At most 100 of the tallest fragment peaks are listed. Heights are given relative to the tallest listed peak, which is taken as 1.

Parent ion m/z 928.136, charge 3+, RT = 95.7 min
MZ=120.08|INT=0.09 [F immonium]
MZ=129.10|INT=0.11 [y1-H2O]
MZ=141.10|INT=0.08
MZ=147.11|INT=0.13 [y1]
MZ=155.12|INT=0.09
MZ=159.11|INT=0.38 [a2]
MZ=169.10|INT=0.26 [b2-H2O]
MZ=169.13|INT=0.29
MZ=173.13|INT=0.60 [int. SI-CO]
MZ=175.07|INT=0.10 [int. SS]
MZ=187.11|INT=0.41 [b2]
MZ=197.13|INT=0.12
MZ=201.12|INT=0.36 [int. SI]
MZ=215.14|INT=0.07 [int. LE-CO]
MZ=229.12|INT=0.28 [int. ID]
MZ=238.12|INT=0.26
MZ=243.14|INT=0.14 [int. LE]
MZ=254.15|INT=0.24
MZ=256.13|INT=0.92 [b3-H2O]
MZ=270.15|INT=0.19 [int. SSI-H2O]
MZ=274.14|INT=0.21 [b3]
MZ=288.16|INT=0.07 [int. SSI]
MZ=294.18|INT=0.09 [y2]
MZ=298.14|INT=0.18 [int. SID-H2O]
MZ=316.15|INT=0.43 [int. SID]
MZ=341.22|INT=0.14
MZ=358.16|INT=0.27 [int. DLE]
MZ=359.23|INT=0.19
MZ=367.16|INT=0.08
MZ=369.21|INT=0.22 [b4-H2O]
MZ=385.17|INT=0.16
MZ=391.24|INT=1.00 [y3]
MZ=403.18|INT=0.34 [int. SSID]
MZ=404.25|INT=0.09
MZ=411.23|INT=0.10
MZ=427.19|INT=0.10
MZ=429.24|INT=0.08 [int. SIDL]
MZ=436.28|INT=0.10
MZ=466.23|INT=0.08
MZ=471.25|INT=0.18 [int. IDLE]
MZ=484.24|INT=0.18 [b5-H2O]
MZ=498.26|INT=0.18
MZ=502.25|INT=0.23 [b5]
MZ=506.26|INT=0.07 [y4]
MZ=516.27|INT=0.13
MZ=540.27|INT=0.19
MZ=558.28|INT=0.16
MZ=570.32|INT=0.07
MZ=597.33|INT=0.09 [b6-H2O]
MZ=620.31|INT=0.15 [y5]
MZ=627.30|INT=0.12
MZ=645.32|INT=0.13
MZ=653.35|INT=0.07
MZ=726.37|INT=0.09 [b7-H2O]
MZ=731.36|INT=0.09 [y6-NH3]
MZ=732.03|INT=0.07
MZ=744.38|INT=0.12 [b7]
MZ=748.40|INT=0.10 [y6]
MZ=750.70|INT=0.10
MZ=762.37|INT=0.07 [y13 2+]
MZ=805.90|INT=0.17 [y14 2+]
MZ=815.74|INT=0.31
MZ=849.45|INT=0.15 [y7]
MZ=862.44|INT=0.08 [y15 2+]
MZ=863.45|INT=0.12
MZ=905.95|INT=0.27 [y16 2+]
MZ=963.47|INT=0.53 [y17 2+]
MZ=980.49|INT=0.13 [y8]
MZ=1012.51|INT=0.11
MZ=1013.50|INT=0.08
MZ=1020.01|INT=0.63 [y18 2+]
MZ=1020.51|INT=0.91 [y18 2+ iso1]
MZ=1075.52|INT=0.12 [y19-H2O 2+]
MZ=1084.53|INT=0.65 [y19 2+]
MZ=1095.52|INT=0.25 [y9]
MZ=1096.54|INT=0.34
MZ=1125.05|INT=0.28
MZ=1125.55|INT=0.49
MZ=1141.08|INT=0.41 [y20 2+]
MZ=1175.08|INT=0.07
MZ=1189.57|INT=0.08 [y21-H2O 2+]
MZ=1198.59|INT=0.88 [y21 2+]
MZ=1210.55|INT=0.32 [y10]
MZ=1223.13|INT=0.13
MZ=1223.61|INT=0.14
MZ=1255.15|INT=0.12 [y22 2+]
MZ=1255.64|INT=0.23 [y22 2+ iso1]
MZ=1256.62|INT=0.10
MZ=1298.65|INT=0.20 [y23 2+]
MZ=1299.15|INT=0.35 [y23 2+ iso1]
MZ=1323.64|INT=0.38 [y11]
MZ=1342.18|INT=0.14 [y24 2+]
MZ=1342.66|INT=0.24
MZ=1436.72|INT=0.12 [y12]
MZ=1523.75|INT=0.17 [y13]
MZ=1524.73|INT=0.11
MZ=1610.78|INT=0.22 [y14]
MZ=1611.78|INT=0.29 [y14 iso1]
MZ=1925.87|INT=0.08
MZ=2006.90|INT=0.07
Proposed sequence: VSSIDLEIDSLSSLLDDMTKNDPFK
Confidence: firm, 99%
Modified residues: none
Elemental formula: C120H196N28O45S
Calculated monoisotopic mass: 2781.3630 Da
Cleavages seen: 24 of 24
Source protein: Zyxin (ZYX, Q15942)
Position in protein: 141-165
Organism: Homo sapiens
Order taken from the database: none

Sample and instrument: Species sampled: Homo sapiens. The sample: extract: whole proteome; method: triplex SILAC (light/medium/heavy), basic reversed-phase fractionation, Q Exactive; silac mix: light DMSO, medium lenalidomide 1 uM, heavy lenalidomide 10 uM; fraction: 21. The enzyme used for digestion was trypsin. Precursors were fragmented using HCD.